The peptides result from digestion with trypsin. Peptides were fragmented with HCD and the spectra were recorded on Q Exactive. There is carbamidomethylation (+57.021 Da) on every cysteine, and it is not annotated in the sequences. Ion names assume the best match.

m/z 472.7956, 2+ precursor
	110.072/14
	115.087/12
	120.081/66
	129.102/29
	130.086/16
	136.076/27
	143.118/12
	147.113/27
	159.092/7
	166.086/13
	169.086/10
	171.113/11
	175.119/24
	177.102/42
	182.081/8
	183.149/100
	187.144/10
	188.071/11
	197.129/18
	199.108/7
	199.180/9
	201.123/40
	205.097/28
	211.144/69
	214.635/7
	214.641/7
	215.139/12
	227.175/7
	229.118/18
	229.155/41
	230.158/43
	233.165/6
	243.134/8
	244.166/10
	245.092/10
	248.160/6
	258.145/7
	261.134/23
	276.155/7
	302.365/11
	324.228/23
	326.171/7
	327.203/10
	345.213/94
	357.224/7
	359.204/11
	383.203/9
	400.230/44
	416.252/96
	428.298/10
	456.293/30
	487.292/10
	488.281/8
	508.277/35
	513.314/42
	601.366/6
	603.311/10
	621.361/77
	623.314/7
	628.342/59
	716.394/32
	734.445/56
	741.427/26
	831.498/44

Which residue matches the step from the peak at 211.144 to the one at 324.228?
The spacing of 113.084 matches leucine or isoleucine (L/I), whose residue mass is 113.084.

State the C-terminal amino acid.
The residue is lysine (K).

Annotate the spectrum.
147.113 = y1 +K; 248.160 = y2 +T; 345.213 = y3 +P; 508.277 = y4 +Y; 621.361 = y5 +L; 734.445 = y6 +I; 831.498 = y7 +P; 416.252 = y7^2; 211.144 = b2 +IP; 324.228 = b3 +I; 129.102 = y1-18; 130.086 = y1-17; 327.203 = y3-18; 183.149 = a2; 171.113 = int PT-28; 199.108 = int PT; 199.180 = int IL-28; 227.175 = int IL; 487.292 = int PILY; 136.076 = imm. Y

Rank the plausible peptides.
{"IPILYPTK": "99%"}

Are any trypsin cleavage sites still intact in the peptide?
There are none.

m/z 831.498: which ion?
The signal at m/z 831.498 corresponds to y7, namely the last 7 residues (PILYPTK), charge 1+.